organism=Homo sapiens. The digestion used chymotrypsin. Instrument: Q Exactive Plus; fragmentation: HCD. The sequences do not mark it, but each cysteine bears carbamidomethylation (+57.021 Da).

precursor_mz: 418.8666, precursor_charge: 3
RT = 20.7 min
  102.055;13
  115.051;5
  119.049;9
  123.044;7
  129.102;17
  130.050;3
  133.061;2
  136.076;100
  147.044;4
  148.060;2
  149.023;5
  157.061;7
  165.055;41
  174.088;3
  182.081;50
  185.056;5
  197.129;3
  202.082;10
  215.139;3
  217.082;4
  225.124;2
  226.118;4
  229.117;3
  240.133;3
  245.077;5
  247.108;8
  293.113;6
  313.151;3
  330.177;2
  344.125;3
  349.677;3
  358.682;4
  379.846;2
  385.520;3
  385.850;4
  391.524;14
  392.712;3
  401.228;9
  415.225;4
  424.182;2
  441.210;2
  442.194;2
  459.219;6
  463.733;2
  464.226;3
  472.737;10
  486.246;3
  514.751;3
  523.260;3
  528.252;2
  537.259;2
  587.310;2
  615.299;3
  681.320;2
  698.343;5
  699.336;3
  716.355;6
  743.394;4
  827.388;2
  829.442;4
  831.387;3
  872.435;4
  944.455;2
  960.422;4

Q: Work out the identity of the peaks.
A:
* 102.055 = imm. E
* 136.076 = imm. Y
* 174.088 = a2
* 182.081 = y1
* 185.056 = b2-17
* 202.082 = b2
* 217.082 = internal-DE-28
* 229.117 = internal-ID
* 245.077 = internal-DE
* 293.113 = y2-18
* 313.151 = b3-17
* 330.177 = b3
* 349.677 = b6-18(2+)
* 358.682 = b6(2+)
* 415.225 = b7(2+)
* 441.210 = b4-18
* 442.194 = b4-17
* 459.219 = b4
* 463.733 = b8-18(2+)
* 464.226 = b8-17(2+)
* 472.737 = b8(2+)
* 528.252 = b9-18(2+)
* 537.259 = b9(2+)
* 587.310 = b5
* 698.343 = b6-18
* 699.336 = b6-17
* 716.355 = b6
* 829.442 = b7

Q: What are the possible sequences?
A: SNKEKEIDEY
Confidence: secure, 99%

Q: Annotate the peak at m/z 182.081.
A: It is y1 at m/z 182.081: the last residue (Y), charge 1+.